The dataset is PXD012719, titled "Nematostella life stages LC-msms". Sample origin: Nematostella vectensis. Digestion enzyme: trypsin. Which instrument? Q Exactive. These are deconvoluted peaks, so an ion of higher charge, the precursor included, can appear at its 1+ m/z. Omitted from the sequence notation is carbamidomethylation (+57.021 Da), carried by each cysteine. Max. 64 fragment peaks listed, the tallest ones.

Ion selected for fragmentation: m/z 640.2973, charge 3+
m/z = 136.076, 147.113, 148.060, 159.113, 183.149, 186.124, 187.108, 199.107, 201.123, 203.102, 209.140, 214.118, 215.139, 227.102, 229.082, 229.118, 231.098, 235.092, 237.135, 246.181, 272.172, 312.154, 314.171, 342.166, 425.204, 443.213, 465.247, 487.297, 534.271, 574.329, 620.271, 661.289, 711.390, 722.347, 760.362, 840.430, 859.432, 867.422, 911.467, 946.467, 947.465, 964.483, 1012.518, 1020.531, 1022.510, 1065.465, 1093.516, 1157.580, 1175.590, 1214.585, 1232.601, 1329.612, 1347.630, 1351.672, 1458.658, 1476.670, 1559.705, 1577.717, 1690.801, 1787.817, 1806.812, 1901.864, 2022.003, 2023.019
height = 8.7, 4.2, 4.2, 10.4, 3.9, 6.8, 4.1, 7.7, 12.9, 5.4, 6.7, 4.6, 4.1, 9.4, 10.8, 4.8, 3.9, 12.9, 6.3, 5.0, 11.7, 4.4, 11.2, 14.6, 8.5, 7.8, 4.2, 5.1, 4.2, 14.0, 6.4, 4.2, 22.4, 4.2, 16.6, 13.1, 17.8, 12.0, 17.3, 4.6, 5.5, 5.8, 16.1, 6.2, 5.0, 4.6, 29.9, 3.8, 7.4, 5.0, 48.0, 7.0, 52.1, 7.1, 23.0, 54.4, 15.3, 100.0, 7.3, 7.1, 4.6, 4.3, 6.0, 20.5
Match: [Acetyl]-ADLTEDGYTAEHSSKPR (confident)
PTMs: acetylation on the N-terminus
Chemical formula: C80H123N23O32
Calculated mass: 1917.8704 Da
Share of listed intensity explained: 66%
Cleavages seen: 13 of 16
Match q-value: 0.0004
Protein's organism: Nematostella vectensis
Precursor neutral mass: 1917.870 Da
Peak assignments: [(272.172, "y(2)"), (487.297, "y(4)"), (574.329, "y(5)"), (711.390, "y(6)"), (840.430, "y(7)"), (911.467, "y(8)"), (1012.518, "y(9)"), (1175.590, "y(10)"), (1232.601, "y(11)"), (1347.630, "y(12)"), (1476.670, "y(13)"), (1577.717, "y(14)"), (1690.801, "y(15)"), (229.082, "b(2)"), (342.166, "b(3)"), (443.213, "b(4)"), (1214.585, "y(11)-H2O"), (1329.612, "y(12)-H2O"), (1458.658, "y(13)-H2O"), (1559.705, "y(14)-H2O"), (1787.817, "y(16)-H2O"), (425.204, "b(4)-H2O"), (314.171, "a(3)"), (201.123, "DL-CO internal"), (203.102, "TE-CO internal"), (215.139, "LT internal"), (229.118, "DL internal"), (231.098, "TE internal"), (136.076, "immonium Y")]